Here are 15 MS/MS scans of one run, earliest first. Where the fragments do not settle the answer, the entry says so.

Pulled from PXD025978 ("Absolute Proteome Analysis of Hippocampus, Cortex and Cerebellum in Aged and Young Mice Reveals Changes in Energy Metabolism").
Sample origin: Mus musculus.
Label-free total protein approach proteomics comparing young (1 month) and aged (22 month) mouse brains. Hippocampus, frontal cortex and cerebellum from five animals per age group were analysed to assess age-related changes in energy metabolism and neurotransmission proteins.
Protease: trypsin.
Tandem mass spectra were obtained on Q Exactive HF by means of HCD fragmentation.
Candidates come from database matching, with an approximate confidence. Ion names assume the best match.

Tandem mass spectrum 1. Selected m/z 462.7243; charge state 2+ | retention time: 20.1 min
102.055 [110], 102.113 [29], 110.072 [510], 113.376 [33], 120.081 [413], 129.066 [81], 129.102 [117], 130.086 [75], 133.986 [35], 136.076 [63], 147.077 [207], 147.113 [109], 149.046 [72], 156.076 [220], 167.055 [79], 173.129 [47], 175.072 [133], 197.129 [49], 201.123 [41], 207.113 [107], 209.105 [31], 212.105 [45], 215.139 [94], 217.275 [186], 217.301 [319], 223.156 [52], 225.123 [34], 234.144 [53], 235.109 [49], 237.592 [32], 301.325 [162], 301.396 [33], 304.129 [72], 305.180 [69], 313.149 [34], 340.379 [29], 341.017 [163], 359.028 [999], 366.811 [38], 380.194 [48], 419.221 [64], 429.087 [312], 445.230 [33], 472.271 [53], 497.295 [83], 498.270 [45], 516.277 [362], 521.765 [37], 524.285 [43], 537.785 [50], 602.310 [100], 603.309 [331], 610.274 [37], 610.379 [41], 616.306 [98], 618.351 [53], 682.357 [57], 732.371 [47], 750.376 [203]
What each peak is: 147.113 = y1 +K; 305.180 = y3 +TG; 419.221 = y4 +N; 516.277 = y5 +P; 603.309 = y6 +S; 750.376 = y7 +F; 175.072 = b2 +SS; 129.102 = y1-H2O; 130.086 = y1-NH3; 498.270 = y5-H2O; 732.371 = y7-H2O; 304.129 = b3-H2O; 147.077 = a2; 313.149 = int PNT; 120.081 = immonium F
Candidates:
* SSFSPNTGK: confident, 99%
Elemental formula: C39H61N11O15; Calculated monoisotopic mass: 923.4349 Da; Error: -0.9 ppm; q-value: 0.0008; Neutral mass: 923.434 Da; Peptide ends: one end was not made by the enzyme

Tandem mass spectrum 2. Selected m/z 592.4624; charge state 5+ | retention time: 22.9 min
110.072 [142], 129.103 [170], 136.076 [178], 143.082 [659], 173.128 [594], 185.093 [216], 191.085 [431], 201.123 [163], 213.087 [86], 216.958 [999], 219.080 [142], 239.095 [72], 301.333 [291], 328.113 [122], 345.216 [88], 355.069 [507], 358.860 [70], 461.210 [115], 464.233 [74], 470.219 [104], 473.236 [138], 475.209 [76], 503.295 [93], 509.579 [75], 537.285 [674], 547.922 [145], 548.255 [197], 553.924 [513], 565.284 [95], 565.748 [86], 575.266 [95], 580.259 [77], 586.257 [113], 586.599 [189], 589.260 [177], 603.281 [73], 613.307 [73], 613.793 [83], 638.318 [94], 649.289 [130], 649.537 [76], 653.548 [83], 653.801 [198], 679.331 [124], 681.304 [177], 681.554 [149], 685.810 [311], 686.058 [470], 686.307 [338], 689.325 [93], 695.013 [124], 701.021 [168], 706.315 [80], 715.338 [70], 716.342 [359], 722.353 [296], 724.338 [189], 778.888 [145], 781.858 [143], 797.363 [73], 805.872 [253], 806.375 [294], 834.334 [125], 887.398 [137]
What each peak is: 537.285 = y9++; 638.318 = y11++ +SD; 724.338 = y13++ +GD; 805.872 = y14++ +Y; 887.398 = y15++ +Y; 219.080 = b2 +SM; 129.103 = y1-H2O; 715.338 = y13-H2O++; 797.363 = y14-NH3++; 191.085 = a2; 110.072 = immonium H; 136.076 = immonium Y; 806.375 = y14++ isotope
Candidates:
* SMESN[+0.9840]GRPSTHYYGDSDYRHGARADK: tentative, 60%
Neutral mass: 2957.276 Da

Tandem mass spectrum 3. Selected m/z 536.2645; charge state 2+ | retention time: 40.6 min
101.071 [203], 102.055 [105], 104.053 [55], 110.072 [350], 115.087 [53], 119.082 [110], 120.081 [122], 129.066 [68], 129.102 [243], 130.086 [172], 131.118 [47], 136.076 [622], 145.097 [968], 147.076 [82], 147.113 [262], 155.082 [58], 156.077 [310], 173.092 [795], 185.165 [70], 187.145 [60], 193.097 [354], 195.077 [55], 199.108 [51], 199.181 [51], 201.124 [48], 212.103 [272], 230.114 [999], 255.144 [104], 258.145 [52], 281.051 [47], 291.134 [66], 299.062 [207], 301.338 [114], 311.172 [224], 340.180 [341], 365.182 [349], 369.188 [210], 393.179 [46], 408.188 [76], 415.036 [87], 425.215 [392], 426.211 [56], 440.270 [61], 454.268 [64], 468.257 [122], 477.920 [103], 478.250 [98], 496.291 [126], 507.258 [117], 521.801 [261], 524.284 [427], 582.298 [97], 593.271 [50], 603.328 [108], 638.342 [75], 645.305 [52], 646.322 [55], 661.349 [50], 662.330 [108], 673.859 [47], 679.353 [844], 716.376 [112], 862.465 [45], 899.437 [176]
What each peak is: 156.077 = y1 +H; 255.144 = y2 +V; 369.188 = y3 +N; 468.257 = y4 +V; 582.298 = y5 +N; 679.353 = y6 +P; 340.180 = y6++; 899.437 = y8 +GY; 173.092 = b2 +TA; 230.114 = b3 +G; 393.179 = b4 +Y; 662.330 = y6-NH3; 155.082 = b2-H2O; 212.103 = b3-H2O; 145.097 = a2; 365.182 = a4; 101.071 = int AG-CO; 129.066 = int AG; 311.172 = int PNV; 425.215 = int PNVN; 524.284 = int PNVNV; 110.072 = immonium H; 136.076 = immonium Y
Candidates:
* TAGYPNVNVH: confident, 99%
Elemental formula: C47H70N14O15; Calculated monoisotopic mass: 1070.5145 Da; Error: -0.1 ppm; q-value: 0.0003; Neutral mass: 1070.514 Da; Peptide ends: one end was not made by the enzyme

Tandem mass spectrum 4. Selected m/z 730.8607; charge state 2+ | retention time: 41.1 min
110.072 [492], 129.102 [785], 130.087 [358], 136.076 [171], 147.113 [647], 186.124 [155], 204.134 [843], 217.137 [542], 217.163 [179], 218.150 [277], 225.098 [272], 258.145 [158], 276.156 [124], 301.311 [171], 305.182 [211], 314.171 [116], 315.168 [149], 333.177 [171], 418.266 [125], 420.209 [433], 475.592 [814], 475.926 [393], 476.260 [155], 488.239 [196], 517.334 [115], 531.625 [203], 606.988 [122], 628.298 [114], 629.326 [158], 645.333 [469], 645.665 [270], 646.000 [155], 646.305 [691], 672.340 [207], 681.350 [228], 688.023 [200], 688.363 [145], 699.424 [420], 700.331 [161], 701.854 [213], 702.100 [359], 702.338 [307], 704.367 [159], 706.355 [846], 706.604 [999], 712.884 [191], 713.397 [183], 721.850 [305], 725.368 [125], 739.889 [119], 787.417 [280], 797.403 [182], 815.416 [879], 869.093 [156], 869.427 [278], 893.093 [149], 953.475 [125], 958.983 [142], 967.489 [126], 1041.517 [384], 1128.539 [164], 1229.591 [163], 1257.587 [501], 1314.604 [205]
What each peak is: 147.113 = y1 +K; 204.134 = y2 +G; 333.177 = y3 +E; 420.209 = y4 +S; 646.305 = y6 +PE; 815.416 = b8; 1041.517 = b10 +PE; 1128.539 = b11 +S; 1257.587 = b12 +E; 1314.604 = b13 +G; 129.102 = y1-H2O; 130.087 = y1-NH3; 186.124 = y2-H2O; 315.168 = y3-H2O; 628.298 = y6-H2O; 797.403 = b8-H2O; 787.417 = a8; 1229.591 = a12; 721.850 = prec-H2O++
Candidates:
* GAGSRLSWPESEGK: confident, 99%
Elemental formula: C62H97N19O22; Calculated monoisotopic mass: 1459.7056 Da; Error: +0.9 ppm; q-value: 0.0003; Neutral mass: 1459.707 Da

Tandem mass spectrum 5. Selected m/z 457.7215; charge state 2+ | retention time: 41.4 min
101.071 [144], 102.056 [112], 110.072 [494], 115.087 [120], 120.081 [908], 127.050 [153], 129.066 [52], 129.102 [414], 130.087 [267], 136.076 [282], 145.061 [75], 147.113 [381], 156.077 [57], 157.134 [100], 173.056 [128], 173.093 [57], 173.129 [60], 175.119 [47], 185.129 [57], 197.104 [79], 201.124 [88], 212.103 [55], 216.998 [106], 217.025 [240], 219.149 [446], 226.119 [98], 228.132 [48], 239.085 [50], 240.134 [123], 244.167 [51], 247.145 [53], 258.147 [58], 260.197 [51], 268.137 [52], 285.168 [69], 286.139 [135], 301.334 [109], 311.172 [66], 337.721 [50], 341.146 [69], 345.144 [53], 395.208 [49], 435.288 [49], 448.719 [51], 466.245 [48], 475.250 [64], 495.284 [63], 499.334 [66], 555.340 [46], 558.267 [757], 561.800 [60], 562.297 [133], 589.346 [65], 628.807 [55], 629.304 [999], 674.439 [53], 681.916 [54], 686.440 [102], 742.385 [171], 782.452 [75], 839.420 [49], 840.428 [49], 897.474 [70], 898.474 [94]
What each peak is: 345.144 = y2 +YY; 558.267 = y4 +GR; 629.304 = y5 +A; 742.385 = y6 +L; 173.056 = b2 +GD; 286.139 = b3 +L; 145.061 = a2; 258.147 = a3; 448.719 = prec-H2O++; 285.168 = int AGR; 136.076 = immonium Y
Candidates:
* GDLAGRYY: fairly confident, 95%
Elemental formula: C41H59N11O13; Calculated monoisotopic mass: 913.4294 Da; Error: -1.0 ppm; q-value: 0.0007; Neutral mass: 913.428 Da; Peptide ends: one end was not made by the enzyme

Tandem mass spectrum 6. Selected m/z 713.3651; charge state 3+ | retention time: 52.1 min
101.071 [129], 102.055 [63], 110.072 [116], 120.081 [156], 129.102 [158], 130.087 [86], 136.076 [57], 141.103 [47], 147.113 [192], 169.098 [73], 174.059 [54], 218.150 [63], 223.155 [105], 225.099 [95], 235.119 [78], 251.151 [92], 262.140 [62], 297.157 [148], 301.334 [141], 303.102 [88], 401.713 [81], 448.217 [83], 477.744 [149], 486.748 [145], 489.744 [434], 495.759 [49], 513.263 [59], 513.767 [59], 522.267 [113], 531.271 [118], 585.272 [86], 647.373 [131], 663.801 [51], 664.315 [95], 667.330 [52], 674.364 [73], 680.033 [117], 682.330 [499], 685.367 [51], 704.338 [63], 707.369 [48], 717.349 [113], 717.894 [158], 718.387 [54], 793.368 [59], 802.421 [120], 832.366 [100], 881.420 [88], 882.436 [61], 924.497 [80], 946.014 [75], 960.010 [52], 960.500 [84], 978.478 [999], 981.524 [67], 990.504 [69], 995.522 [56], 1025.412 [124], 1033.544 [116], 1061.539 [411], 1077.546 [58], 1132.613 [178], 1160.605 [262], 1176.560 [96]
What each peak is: 147.113 = y1 +K; 262.140 = y2 +D; 448.217 = y3 +W; 585.272 = y4 +H; 682.330 = y5 +P; 881.420 = y7 +AQ; 978.478 = y8 +P; 489.744 = y8++; 1077.546 = y9 +V; 674.364 = b5; 802.421 = b6 +Q; 401.713 = b6++; 990.504 = b8 +ST; 495.759 = b8++; 1061.539 = b9 +A; 531.271 = b9++; 1160.605 = b10 +V; 129.102 = y1-H2O; 130.087 = y1-NH3; 664.315 = y5-H2O; 793.368 = y6-NH3; 486.748 = b8-H2O++; 522.267 = b9-H2O++; 1033.544 = a9; 1132.613 = a10; 707.369 = prec-H2O+++; 141.103 = int PA-CO; 169.098 = int PA; 235.119 = int PH; 297.157 = int PAQ; 717.349 = int PAQPHW; 101.071 = immonium Q; 102.055 = immonium E; 110.072 = immonium H; 120.081 = immonium F
Candidates:
* FQRLEQSTAVPAQPHWDK: confident, 99%
Elemental formula: C96H144N28O28; Calculated monoisotopic mass: 2137.0705 Da; Error: +1.4 ppm; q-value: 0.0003; Neutral mass: 2137.073 Da

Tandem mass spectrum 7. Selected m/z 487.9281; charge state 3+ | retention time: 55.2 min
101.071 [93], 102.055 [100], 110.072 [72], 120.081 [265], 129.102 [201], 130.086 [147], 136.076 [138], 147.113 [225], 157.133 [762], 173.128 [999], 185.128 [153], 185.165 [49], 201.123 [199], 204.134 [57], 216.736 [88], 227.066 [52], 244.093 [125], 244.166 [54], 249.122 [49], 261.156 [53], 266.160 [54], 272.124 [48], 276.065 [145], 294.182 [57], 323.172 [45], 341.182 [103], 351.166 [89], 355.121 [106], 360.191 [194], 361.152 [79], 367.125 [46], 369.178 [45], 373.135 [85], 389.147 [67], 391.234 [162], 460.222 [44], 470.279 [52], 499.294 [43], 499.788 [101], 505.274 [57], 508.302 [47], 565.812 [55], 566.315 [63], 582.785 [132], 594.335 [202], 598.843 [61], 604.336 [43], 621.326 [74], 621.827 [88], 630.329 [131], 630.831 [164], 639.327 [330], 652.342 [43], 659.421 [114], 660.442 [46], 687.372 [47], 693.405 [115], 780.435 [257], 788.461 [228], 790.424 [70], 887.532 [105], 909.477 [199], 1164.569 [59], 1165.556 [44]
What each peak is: 147.113 = y1 +K; 204.134 = y2 +G; 594.335 = y5 +SRF; 693.405 = y6 +V; 780.435 = y7 +S; 909.477 = y8 +E; 1164.569 = y11 +D[-18.0106]GT; 582.785 = y11++; 639.327 = y12++ +I; 185.128 = b2 +AI; 129.102 = y1-H2O; 130.086 = y1-NH3; 157.133 = a2; 369.178 = int ID[-18.0106]GT; 102.055 = immonium E; 120.081 = immonium F
Candidates:
* AIID[-18.0106]GTESVSRFGK: tentative, 60%
* AIIDGT[-18.0106]ESVSRFGK: doubtful, 30%
The doubt is over which residue is modified.
Neutral mass: 1460.762 Da

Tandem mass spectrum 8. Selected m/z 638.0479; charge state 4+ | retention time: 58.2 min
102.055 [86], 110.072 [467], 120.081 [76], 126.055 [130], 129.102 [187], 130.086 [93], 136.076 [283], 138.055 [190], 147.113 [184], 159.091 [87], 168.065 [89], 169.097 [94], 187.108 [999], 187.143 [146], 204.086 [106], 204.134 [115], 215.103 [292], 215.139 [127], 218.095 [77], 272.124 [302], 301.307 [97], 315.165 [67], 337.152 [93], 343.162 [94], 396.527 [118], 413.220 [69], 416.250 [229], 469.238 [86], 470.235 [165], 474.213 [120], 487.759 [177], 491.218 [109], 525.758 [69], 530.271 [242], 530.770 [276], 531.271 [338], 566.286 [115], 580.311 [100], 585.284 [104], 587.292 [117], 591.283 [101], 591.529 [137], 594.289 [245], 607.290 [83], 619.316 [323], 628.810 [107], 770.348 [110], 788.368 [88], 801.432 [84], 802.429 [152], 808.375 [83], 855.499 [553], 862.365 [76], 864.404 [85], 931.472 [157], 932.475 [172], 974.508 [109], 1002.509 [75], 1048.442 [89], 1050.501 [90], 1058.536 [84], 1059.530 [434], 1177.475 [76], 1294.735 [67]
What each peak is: 147.113 = y1 +K; 204.134 = y2 +G; 470.235 = y4 +HE; 607.290 = y5 +H; 864.404 = y7 +AW; 1050.501 = y9 +SV; 525.758 = y9++; 594.289 = y10++ +H; 396.527 = y10+++; 808.375 = y14++; 591.283 = y19++++; 770.348 = b6; 1048.442 = b8 +YD; 1177.475 = b9 +E; 129.102 = y1-H2O; 130.086 = y1-NH3; 187.108 = y2-NH3; 315.165 = y3-H2O; 585.284 = y10-H2O++; 102.055 = immonium E; 110.072 = immonium H; 136.076 = immonium Y; 159.091 = immonium W; 591.529 = y19++++ isotope
Candidates:
* ADYRYTYDEAIHSVAWHHEGK via the M+1 peak: confident, 99%
Elemental formula: C115H158N32O35; Calculated monoisotopic mass: 2547.1567 Da; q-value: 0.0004; Neutral mass: 2548.162 Da (M+1 peak)

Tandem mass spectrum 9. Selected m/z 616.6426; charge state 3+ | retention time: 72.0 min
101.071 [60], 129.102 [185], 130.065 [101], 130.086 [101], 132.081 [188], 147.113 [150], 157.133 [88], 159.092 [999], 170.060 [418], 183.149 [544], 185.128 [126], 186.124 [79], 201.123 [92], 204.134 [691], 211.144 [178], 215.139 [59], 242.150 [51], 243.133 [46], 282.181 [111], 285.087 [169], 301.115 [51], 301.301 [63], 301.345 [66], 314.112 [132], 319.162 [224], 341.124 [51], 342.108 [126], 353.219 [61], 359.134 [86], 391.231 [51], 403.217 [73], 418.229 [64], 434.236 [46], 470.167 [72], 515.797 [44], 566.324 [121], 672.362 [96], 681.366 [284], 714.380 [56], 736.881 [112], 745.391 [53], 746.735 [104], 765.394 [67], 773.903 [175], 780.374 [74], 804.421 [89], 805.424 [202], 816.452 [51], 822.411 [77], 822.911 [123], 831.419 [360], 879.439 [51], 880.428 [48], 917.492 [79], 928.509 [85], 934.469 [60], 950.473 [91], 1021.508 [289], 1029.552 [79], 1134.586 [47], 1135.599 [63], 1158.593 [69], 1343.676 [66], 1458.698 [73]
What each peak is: 147.113 = y1 +K; 204.134 = y2 +G; 319.162 = y3 +D; 418.229 = y4 +V; 816.452 = y7 +REL; 917.492 = y8 +T; 515.797 = y9++ +L; 566.324 = y10++ +T; 681.366 = y12++ +ET; 745.391 = y13++ +Q; 773.903 = y14++ +G; 831.419 = y15++ +N[+0.9840]; 359.134 = b3 +WN[+0.9840]G; 765.394 = b13++; 129.102 = y1-H2O; 130.086 = y1-NH3; 186.124 = y2-H2O; 672.362 = y12-H2O++; 736.881 = y13-NH3++; 822.411 = y15-H2O++; 285.087 = b2-NH3; 341.124 = b3-H2O; 342.108 = b3-NH3; 470.167 = b4-NH3; 215.139 = int TL; 243.133 = int EL; 301.115 = int N[+0.9840]GQ; 101.071 = immonium Q; 159.092 = immonium W; 822.911 = y15-H2O++ isotope
Candidates:
* WN[+0.9840]GQETTLTRELVDGK: confident, 99%
Elemental formula: C79H126N22O29; Calculated monoisotopic mass: 1846.9061 Da; Error: -0.1 ppm; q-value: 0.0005; Neutral mass: 1846.906 Da

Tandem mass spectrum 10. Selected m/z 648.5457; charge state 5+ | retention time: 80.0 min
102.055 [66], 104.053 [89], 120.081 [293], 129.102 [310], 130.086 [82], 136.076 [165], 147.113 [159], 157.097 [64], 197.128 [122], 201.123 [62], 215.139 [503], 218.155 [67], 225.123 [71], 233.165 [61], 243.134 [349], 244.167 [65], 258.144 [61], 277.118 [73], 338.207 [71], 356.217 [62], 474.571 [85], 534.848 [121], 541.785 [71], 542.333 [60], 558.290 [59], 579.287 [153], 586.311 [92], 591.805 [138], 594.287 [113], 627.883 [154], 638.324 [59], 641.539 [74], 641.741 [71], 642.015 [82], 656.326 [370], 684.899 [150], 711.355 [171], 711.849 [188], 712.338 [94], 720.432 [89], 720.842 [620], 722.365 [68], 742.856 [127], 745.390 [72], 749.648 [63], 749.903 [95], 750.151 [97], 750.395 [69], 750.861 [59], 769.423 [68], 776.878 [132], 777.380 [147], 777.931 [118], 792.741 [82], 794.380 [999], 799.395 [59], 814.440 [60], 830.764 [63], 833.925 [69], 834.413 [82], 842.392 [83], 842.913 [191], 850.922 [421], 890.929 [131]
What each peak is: 147.113 = y1 +K; 534.848 = y9++; 627.883 = y11++ +GE; 684.899 = y12++ +N; 777.931 = y14++ +DA; 243.134 = b2 +EI; 799.395 = b20+++; 129.102 = y1-H2O; 130.086 = y1-NH3; 769.423 = y14-NH3++; 225.123 = b2-H2O; 638.324 = b10-NH3++; 711.355 = b11-H2O++; 711.849 = b11-NH3++; 776.878 = b12-H2O++; 777.380 = b12-NH3++; 890.929 = b14-H2O++; 102.055 = a1; 215.139 = a2; 338.207 = int ELL-H2O; 356.217 = int ELL; 104.053 = immonium M; 120.081 = immonium F; 136.076 = immonium Y
Candidates:
* EITHIHYQRNFMLDANGELLIRNAQLK via the M+1 peak: tentative, 60%
* EITHIHYQRN[+0.9840]FMLDANGELLIRNAQLK: doubtful, 25%
* EITHIHYQ[+0.9840]RNFMLDANGELLIRNAQLK: doubtful, 10%
The 1 Da shift has two readings: isotope or deamidation.
Neutral mass: 3237.692 Da (M+1 peak)

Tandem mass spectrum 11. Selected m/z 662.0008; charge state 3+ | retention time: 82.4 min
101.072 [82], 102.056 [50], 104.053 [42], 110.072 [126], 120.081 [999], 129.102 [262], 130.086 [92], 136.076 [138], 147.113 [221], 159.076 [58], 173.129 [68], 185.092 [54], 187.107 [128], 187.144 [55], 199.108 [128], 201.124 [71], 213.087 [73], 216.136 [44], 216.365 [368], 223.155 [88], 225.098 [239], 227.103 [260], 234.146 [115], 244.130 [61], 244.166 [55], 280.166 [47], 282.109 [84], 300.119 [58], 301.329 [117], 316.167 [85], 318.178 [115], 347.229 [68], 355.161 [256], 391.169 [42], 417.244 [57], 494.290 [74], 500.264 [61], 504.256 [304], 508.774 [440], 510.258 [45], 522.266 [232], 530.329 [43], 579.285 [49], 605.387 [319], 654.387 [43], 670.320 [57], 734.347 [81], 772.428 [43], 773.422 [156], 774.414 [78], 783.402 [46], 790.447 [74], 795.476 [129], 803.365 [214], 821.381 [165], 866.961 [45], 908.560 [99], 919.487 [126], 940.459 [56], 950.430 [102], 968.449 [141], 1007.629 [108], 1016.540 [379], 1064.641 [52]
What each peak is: 147.113 = y1 +K; 234.146 = y2 +S; 347.229 = y3 +L; 790.447 = y7; 919.487 = y8 +E; 1016.540 = y9 +P; 508.774 = y9++; 225.098 = b2 +SH; 522.266 = b5 +PSI; 734.347 = b7 +PD; 821.381 = b8 +S; 968.449 = b9 +F; 129.102 = y1-H2O; 130.086 = y1-NH3; 216.136 = y2-H2O; 772.428 = y7-H2O; 773.422 = y7-NH3; 500.264 = y9-NH3++; 940.459 = y17-NH3++; 391.169 = b4-H2O; 504.256 = b5-H2O; 803.365 = b8-H2O; 950.430 = b9-H2O; 173.129 = int SI-CO; 185.092 = int PS; 199.108 = int PE-CO; 201.124 = int SI; 213.087 = int PD; 227.103 = int PE; 282.109 = int PDS-H2O; 300.119 = int PDS; 316.167 = int PAF; 355.161 = int PEQ; 510.258 = int PSIPD; 670.320 = int PEQPAF; 101.072 = immonium Q; 102.056 = immonium E; 110.072 = immonium H; 120.081 = immonium F
Candidates:
* SHPSIPDSFPEQPAFLSK: confident, 99%
Elemental formula: C91H134N22O28; Calculated monoisotopic mass: 1982.9738 Da; Error: +3.4 ppm; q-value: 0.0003; Neutral mass: 1982.981 Da; Peptide ends: one end was not made by the enzyme

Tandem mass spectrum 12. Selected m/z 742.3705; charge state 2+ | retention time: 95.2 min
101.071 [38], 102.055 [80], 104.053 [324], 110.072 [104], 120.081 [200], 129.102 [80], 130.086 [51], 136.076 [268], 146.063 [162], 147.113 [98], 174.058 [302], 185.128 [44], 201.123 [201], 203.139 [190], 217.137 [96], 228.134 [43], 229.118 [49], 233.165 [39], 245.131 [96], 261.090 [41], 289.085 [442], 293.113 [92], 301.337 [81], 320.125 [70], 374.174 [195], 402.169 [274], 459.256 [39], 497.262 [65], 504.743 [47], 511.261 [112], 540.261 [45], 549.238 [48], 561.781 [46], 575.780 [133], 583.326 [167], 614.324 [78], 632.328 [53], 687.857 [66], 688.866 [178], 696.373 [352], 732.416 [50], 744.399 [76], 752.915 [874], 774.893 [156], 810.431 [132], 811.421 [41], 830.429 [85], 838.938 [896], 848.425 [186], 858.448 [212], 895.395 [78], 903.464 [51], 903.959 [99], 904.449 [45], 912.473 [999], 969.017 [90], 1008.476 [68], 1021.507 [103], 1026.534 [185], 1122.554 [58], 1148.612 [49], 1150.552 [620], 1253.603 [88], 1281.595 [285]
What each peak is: 203.139 = y2 +LA; 614.324 = b6; 858.448 = b8 +PF; 1021.507 = b9 +Y; 511.261 = b9++; 1150.552 = b10 +E; 575.780 = b10++; 1281.595 = b11 +M; 185.128 = y2-H2O; 1122.554 = a10; 1253.603 = a11; 374.174 = int EML; 102.055 = immonium E; 104.053 = immonium M; 120.081 = immonium F; 136.076 = immonium Y
Candidates:
* AAISRDPFYEMLA: tentative, 60%
Neutral mass: 1482.726 Da

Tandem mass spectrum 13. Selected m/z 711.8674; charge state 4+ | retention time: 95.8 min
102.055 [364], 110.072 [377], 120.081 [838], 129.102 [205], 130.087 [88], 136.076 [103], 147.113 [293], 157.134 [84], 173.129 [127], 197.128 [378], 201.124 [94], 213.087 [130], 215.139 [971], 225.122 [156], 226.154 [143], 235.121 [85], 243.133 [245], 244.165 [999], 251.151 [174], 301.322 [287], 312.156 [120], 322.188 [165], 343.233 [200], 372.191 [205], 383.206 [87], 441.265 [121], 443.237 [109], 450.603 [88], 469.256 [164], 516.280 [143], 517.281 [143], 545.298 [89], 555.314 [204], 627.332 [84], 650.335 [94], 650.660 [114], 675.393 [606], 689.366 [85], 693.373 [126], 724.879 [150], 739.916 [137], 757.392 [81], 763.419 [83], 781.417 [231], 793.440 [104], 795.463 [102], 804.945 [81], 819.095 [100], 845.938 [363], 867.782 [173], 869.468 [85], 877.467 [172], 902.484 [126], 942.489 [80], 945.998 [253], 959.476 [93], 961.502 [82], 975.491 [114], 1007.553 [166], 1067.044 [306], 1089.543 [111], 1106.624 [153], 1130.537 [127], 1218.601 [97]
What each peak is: 147.113 = y1 +K; 244.165 = y2 +P; 343.233 = y3 +V; 555.314 = y5 +PD; 675.393 = y12++; 450.603 = y12+++; 739.916 = y13++ +E; 650.335 = y17+++; 1067.044 = y19++ +PS; 757.392 = y20+++ +H; 867.782 = y23+++ +FAL; 243.133 = b2 +EL; 129.102 = y1-H2O; 130.087 = y1-NH3; 226.154 = y2-H2O; 225.122 = b2-H2O; 372.191 = b3-H2O; 443.237 = b4-H2O; 693.373 = b6-H2O; 877.467 = b8-H2O; 1089.543 = b10-H2O; 102.055 = a1; 215.139 = a2; 173.129 = int LS-CO; 197.128 = int VP; 201.124 = int LS; 213.087 = int PD; 235.121 = int HP; 251.151 = int LH; 312.156 = int VPD; 322.188 = int ALH; 469.256 = int FALH; 110.072 = immonium H; 120.081 = immonium F
Candidates:
* ELFALHPSPDEEEPIERLSVPDVPK via the M+1 peak: fairly confident, 90%
Elemental formula: C128H199N31O42; Calculated monoisotopic mass: 2842.4389 Da; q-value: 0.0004; Neutral mass: 2843.440 Da (M+1 peak)

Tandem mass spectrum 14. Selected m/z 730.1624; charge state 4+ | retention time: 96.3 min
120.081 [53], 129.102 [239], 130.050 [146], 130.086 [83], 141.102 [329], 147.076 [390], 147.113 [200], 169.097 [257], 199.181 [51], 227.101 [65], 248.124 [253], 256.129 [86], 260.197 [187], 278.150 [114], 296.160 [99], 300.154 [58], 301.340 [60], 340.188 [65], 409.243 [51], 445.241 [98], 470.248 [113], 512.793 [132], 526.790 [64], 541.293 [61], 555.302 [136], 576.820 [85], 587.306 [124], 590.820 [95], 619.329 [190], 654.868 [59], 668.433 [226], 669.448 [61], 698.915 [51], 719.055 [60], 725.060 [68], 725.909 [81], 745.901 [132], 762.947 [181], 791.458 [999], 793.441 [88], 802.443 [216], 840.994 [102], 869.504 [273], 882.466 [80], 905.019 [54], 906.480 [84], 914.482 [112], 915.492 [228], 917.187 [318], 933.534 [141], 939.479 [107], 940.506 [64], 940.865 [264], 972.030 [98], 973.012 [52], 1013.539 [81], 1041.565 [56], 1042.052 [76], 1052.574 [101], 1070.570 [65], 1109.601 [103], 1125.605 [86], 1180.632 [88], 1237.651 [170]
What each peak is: 147.113 = y1 +K; 260.197 = y2 +L; 668.433 = y6; 698.915 = y13++; 762.947 = y15++ +GA; 791.458 = y16++ +G; 840.994 = y17++ +V; 869.504 = y18++ +G; 905.019 = y19++ +A; 933.534 = y20++ +G; 917.187 = y28+++; 940.865 = y29+++ +A; 169.097 = b2 +PA; 256.129 = b3 +S; 882.466 = b8; 470.248 = b9++ +G; 1052.574 = b10 +L; 526.790 = b10++; 1109.601 = b11 +G; 555.302 = b11++; 1180.632 = b12 +A; 590.820 = b12++; 1237.651 = b13 +G; 619.329 = b13++; 1125.605 = b24++; 129.102 = y1-H2O; 130.086 = y1-NH3; 141.102 = a2; 725.909 = prec-NH3++++; 278.150 = int TPP-H2O; 296.160 = int TPP; 300.154 = int EGL; 409.243 = int LTPP; 120.081 = immonium F
Candidates:
* PASLERVEGLGAGVGGAGRPFGLTPPTILK: confident, 99%
Elemental formula: C131H217N37O38; Calculated monoisotopic mass: 2916.6185 Da; Error: +0.7 ppm; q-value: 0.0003; Neutral mass: 2916.620 Da

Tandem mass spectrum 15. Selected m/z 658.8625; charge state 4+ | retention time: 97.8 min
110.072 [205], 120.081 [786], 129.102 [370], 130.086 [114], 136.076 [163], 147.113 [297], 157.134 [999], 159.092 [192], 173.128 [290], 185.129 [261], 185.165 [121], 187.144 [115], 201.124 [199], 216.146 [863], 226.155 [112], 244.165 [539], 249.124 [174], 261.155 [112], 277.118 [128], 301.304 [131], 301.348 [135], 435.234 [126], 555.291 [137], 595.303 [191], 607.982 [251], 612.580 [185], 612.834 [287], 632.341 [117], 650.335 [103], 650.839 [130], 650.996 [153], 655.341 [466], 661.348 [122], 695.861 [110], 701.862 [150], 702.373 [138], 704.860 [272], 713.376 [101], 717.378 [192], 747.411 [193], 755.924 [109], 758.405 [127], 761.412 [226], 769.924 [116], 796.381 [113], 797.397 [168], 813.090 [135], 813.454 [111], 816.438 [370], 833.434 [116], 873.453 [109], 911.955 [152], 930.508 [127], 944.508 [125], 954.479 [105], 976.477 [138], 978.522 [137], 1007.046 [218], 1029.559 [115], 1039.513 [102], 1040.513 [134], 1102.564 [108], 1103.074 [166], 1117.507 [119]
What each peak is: 147.113 = y1 +K; 244.165 = y2 +P; 797.397 = y6; 701.862 = y11++; 758.405 = y12++ +L; 873.453 = y14++ +MV; 978.522 = y16++ +PL; 1007.046 = y17++ +G; 717.378 = y18+++ +H; 816.438 = y21+++ +PSL; 612.580 = y21++++; 185.129 = b2 +AI; 129.102 = y1-H2O; 130.086 = y1-NH3; 226.155 = y2-H2O; 157.134 = a2; 435.234 = int PSLH; 110.072 = immonium H; 120.081 = immonium F; 136.076 = immonium Y; 612.834 = y21++++ isotope
Candidates:
* AIPSLHGPLMVLNHVVRQDYFPK via the M+1 peak: fairly confident, 90%
Elemental formula: C122H191N33O30S; Calculated monoisotopic mass: 2630.4155 Da; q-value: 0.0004; Neutral mass: 2631.421 Da (M+1 peak)